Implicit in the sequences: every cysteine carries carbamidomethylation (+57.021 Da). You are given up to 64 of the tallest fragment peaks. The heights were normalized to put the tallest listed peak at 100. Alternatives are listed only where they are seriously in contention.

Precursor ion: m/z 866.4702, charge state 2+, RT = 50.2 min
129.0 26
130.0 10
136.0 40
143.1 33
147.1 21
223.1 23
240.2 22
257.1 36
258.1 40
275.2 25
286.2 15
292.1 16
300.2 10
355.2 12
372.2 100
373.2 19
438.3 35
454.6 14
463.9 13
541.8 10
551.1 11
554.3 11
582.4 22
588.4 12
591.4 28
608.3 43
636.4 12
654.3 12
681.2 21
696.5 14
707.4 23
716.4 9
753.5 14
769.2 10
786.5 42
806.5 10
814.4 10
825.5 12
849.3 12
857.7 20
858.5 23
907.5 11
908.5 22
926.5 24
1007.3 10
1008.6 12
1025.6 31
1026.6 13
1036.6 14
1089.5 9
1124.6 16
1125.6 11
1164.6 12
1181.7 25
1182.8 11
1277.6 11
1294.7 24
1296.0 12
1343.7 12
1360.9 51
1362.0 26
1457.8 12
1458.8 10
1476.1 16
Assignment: NK(+14.02)DPLNETVVGLYQK
Confidence in the match: 0.85
Modifications: methylation on K2 | Formula: C77H126N20O25 | Order not fixed by the main ion series: N1-K2, P4-L5
Annotated peaks:
129.0 26 unassigned
130.0 10 unassigned
136.0 40 imm. Y
143.1 33 unassigned
147.1 21 y1
223.1 23 unassigned
240.2 22 b2-NH3
257.1 36 b2
258.1 40 unassigned
275.2 25 y2
286.2 15 unassigned
292.1 16 unassigned
300.2 10 unassigned
355.2 12 b3-NH3
372.2 100 b3
373.2 19 b3+i
438.3 35 y3
454.6 14 unassigned
463.9 13 b8^2
541.8 10 unassigned
551.1 11 unassigned
554.3 11 unassigned
582.4 22 b5
588.4 12 unassigned
591.4 28 y5-NH3 or b11^2
608.3 43 y5
636.4 12 unassigned
654.3 12 unassigned
681.2 21 unassigned
696.5 14 b6
707.4 23 y6
716.4 9 unassigned
753.5 14 unassigned
769.2 10 unassigned
786.5 42 unassigned
806.5 10 y7
814.4 10 unassigned
825.5 12 b7
849.3 12 unassigned
857.7 20 precursor-H2O^2
858.5 23 unassigned
907.5 11 y8
908.5 22 b8-H2O
926.5 24 b8
1007.3 10 unassigned
1008.6 12 b9-NH3
1025.6 31 b9
1026.6 13 b9+i
1036.6 14 y9
1089.5 9 unassigned
1124.6 16 b10
1125.6 11 b10+i
1164.6 12 b11-NH3
1181.7 25 b11
1182.8 11 b11+i
1277.6 11 b12-NH3
1294.7 24 b12
1296.0 12 unassigned
1343.7 12 y12-NH3
1360.9 51 y12
1362.0 26 y12+i
1457.8 12 b13
1458.8 10 b13+i
1476.1 16 unassigned

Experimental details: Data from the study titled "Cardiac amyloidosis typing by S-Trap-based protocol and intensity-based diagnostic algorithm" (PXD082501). Species sampled: Homo sapiens. Sample details: material: endomyocardial biopsy, amyloid-rich microdissected area; clinical group: cardiac amyloidosis; extract: S-Trap tryptic digest. Proteolytic enzyme: trypsin. The instrument was Orbitrap Fusion, and the fragmentation method was HCD. Low-resolution MS/MS; allow 0.5 m/z on fragment masses.